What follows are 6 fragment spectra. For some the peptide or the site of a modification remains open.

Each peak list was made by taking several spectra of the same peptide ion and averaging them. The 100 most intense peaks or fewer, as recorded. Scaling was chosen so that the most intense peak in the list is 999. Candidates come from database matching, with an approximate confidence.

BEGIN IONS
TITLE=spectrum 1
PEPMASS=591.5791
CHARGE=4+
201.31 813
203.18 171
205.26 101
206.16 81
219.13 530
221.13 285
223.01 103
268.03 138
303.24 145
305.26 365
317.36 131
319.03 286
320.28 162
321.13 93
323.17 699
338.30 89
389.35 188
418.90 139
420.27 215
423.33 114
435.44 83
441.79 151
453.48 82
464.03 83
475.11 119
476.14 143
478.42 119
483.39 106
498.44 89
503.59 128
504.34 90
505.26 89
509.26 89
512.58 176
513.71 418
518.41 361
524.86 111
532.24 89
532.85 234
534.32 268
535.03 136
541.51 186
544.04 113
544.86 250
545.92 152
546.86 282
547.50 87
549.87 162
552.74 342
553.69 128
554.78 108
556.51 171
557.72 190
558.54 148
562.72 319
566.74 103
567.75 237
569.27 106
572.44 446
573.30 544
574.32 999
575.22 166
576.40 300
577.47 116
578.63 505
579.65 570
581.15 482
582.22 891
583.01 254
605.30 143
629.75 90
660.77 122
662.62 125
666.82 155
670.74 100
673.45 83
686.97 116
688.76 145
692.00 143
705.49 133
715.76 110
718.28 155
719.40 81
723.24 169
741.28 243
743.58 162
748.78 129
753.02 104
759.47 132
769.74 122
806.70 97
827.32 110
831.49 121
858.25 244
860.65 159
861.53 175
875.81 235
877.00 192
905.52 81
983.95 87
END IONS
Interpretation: (itraq8)-IQVGVFSATMPPEALEITR (good)
Peak assignments: 389.35 y(3) +ITR, 513.71 y(9)(2+), 578.63 y(10)(2+) +M, 518.41 y(4) or a(2)

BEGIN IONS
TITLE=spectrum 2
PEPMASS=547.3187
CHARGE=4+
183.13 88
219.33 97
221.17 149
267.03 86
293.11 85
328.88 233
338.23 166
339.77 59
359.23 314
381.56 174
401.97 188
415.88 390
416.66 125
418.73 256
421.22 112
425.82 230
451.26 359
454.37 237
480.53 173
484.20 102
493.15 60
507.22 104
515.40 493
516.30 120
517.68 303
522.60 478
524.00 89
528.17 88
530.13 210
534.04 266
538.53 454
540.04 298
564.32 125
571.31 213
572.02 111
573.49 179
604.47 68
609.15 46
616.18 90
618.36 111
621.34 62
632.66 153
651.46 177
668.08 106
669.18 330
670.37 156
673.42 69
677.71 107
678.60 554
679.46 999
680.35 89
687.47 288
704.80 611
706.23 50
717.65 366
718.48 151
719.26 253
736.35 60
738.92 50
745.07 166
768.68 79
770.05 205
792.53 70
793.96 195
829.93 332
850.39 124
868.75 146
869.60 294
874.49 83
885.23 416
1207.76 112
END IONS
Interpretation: (itraq8)-LAEVLDVYEAQLSK(itraq8) (firm)
Protein: Glutathione S-transferase F10 (GSTF10, P42761)
Peak assignments: 451.26 y(1) +K(itraq8), 538.53 y(2) +S, 651.46 y(3) +L, 572.02 y(7)(2+), 621.34 y(8)(2+) +V, 885.23 y(13)(2+), 618.36 b(3) +(itraq8)-LAE, 717.65 b(4) +V, 1207.76 b(8), 604.47 b(8)(2+), 669.18 b(9)(2+) +E, 704.80 b(10)(2+) +A, 768.68 b(11)(2+) +Q, 868.75 b(13)(2+) +LS, 718.48 b(4) M+1

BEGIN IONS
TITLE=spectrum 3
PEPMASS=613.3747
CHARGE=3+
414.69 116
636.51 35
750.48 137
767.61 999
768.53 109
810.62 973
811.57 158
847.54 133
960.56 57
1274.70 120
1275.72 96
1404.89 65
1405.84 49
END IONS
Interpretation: (itraq8)-DIISILEDAIK(itraq8) (tentative)
Peak assignments: 750.48 y(4), 1274.70 b(9), 414.69 b(5)-18(2+), 1275.72 b(9) M+1

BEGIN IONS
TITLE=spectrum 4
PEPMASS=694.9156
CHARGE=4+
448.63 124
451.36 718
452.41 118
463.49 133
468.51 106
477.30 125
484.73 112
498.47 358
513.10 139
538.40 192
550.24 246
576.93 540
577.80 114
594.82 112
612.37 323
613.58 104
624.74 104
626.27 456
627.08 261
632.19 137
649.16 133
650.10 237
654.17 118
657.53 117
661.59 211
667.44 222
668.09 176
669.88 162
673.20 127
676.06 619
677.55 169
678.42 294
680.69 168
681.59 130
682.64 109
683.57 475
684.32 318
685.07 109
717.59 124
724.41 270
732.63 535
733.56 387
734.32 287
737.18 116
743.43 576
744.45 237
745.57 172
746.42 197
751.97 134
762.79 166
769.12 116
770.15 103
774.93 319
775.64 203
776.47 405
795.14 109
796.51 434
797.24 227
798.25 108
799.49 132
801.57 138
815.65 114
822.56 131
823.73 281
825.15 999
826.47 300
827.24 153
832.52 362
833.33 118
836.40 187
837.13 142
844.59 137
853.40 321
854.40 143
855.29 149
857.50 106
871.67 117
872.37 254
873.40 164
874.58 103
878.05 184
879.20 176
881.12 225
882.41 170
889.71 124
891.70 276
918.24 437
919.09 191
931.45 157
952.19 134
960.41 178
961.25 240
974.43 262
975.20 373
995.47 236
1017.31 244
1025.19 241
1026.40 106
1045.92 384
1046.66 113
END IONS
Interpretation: (itraq8)-AGRPIPVPNSGIQISQLGHVK(itraq8) (firm)
Protein: Chloroplast stem-loop binding protein of 41 kDa b, chloroplastic (CSP41B, Q9SA52)
Peak assignments: 451.36 y(1) +K(itraq8), 550.24 y(2) +V, 857.50 y(5) +LGH, 891.70 y(14)(2+), 799.49 b(5), 498.47 b(7)(2+) +PV, 676.06 b(11)(2+), 732.63 b(12)(2+) +I, 796.51 b(13)(2+) +Q, 853.40 b(14)(2+) +I, 1017.31 b(17)(2+) +SQL, 743.43 b(19)(3+) +GH, 1045.92 b(18)(2+) or y(17)(2+), 452.41 y(1) M+1

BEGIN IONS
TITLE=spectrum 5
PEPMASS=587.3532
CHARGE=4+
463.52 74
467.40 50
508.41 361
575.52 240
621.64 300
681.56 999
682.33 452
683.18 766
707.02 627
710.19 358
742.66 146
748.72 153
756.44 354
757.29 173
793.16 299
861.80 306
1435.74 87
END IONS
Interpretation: (itraq8)-K(itraq8)NEEIAAFLDK(itraq8)R (good)
Protein: Polyprotein of EF-Ts, chloroplastic (PETs, Q9SZD6)
Peak assignments: 748.72 y(10)(2+), 683.18 b(7)(2+), 756.44 b(8)(2+) +F

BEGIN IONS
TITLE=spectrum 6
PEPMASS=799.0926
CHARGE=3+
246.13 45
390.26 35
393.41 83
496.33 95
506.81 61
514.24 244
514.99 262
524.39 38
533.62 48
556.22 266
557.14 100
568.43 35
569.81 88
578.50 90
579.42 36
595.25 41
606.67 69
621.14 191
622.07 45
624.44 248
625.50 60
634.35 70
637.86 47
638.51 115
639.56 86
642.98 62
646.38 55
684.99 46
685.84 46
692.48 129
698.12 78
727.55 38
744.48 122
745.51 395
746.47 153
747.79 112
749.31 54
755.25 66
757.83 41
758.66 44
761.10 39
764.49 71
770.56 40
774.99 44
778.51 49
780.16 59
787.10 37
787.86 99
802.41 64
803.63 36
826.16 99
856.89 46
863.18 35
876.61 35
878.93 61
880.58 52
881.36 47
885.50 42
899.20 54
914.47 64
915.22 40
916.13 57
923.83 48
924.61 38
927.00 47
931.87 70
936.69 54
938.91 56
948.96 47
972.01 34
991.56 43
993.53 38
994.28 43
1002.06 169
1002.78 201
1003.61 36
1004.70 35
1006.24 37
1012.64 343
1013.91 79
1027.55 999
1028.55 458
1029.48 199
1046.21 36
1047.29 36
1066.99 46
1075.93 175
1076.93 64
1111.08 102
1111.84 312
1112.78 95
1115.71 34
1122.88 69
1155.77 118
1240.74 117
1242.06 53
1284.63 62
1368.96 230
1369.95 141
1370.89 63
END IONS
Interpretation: (itraq8)-LDLVGPIVEQPEYNMFAR (firm)
Protein: Probable voltage-gated potassium channel subunit beta (KAB1, O23016)
Peak assignments: 246.13 y(2) +AR, 393.41 y(3) +F, 524.39 y(4) +M, 638.51 y(5) +N, 1027.55 y(8) +PEY, 514.24 y(8)(2+), 1155.77 y(9) +Q, 578.50 y(9)(2+), 1284.63 y(10) +E, 642.98 y(10)(2+), 692.48 y(11)(2+) +V, 826.16 y(14)(2+) +GPI, 646.38 b(3) +(itraq8)-LDL, 745.51 b(4) +V, 1012.64 b(7) +GPI, 1111.84 b(8) +V, 1240.74 b(9) +E, 621.14 b(9)(2+), 1368.96 b(10) +Q, 1002.06 b(15)(2+), 1075.93 b(16)(2+) +F, 1111.08 b(17)(2+) +A, 727.55 b(4)-18, 746.47 b(4) M+1, 1028.55 y(8) M+1, 1112.78 b(8) M+1, 1369.95 b(10) M+1

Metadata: The sample derives from Arabidopsis thaliana. Tandem mass spectra were obtained by CID. Fragment masses are of low resolution, good to about 0.5 m/z.